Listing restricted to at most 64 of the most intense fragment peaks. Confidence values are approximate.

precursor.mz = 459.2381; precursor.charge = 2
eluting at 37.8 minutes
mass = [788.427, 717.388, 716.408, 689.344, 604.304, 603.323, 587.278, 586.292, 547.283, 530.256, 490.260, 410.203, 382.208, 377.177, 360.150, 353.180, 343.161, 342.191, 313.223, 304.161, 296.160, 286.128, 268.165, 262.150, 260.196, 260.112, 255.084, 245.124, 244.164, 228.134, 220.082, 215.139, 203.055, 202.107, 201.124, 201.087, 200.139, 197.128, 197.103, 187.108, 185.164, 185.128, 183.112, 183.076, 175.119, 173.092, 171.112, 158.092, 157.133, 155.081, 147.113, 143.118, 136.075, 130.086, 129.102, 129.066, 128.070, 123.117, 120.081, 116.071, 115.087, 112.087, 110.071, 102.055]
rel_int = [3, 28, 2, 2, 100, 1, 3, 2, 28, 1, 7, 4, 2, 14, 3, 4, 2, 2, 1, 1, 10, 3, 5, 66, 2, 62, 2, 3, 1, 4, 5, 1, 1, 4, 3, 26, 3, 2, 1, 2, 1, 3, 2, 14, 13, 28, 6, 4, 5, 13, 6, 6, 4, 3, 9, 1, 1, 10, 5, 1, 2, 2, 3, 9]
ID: EALGGLDSR
Probability correct: 99%
Not ruled out: nothing close
PTMs: none
Chemical formula: C37H64N12O15
Monoisotopic mass: 916.4614 Da
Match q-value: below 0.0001
Protein: Lysine-specific demethylase 6A (KDM6A, O15550)
Position in protein: 47-55
Species: Homo sapiens
Fragment annotation:
- y6+, 604.304
- y2+, 262.150
- a2+, 173.092
- y5+, 547.283
- y7+, 717.388
- b2+, 201.087
- b2-H2O+, 183.076
- y3+, 377.177
- y1+, 175.119
- b3-H2O+, 296.160
- a1+, 102.055
- y4+, 490.260
- internal LG, 171.112
- internal LG-CO, 143.118
- internal AL-CO, 157.133
- b4-H2O+, 353.180
- internal LGG, 228.134
- y1-NH3+, 158.092
- b5-H2O+, 410.203
- y6-NH3+, 587.278
- y8+, 788.427
- y3-NH3+, 360.150
- y2-NH3+, 245.124
- internal AL, 185.128
- imm(R-NH3), 112.087
- internal GGLD, 343.161
- y6-H2O+, 586.292
- y5-NH3+, 530.256

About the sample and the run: organism=Homo sapiens. Digest: trypsin. The instrument was Q Exactive Plus, and the fragmentation method was HCD.